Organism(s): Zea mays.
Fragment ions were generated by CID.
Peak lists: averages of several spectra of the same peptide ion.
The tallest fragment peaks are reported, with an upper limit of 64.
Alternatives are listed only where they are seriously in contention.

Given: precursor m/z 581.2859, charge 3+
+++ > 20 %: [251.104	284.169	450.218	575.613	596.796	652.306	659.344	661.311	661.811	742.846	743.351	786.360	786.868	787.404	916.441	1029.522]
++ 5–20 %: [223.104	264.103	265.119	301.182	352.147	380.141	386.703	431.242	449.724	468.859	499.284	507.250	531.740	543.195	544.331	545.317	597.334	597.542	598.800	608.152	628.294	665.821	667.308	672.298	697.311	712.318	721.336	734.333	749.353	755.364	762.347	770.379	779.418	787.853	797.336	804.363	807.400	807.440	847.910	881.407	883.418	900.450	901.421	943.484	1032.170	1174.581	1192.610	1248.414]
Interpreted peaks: y2 284.169, y3 431.242, y5 659.344, y6 787.404, y7 916.441, y8 1029.522, y9 1192.610, y9^2 596.796, y10^2 661.311, y11^2 742.846, y12^2 786.360, y6-17 770.379, y7-18^2 449.724, y7-17^2 450.218, y9-18 1174.581, y10-18^2 652.306, y11-17^2 734.333, precursor-17^3 575.613, int(SY-28) 223.104, int(SY) 251.104, int(SYE) 380.141, int(SYEY) 543.195, y10^2+i 661.811, y11^2+i 743.351, y12^2+i 786.868
Likeliest peptide: GLSYEYIEQDLFHK [99%]
PTMs: none | Theoretical neutral mass: 1740.8359 Da | Order not shown by the fragments: G1-L2, D10-L11, H13-K14